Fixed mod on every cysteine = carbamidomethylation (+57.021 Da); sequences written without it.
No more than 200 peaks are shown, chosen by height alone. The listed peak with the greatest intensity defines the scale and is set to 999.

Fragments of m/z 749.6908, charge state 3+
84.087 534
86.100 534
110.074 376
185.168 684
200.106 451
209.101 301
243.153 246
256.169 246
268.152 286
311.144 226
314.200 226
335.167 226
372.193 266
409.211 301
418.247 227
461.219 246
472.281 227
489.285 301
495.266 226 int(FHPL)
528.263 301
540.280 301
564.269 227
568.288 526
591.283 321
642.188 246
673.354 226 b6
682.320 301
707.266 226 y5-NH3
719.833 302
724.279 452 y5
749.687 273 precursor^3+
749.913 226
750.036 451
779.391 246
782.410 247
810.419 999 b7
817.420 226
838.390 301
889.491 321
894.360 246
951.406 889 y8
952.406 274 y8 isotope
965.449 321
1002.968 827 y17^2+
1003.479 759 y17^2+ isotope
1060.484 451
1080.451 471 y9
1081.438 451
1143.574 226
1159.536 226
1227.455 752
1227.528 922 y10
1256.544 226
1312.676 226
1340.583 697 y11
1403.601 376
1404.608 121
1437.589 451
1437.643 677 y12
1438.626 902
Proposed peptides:
1. KNPVSFHPLFEGGLCQTCR, probability 90%
Precursor mass error: -9.7 ppm
Explained intensity: 34%
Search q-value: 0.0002
Protein's organism: Homo sapiens
Measured neutral mass: 2246.051 Da

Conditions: Taxonomy: Homo sapiens. Sample conditions: strain: induced pluripotent stem cell line 606A1, passage 46; material: cell lysate. Cleaved with trypsin. The instrument used was TripleTOF 5600.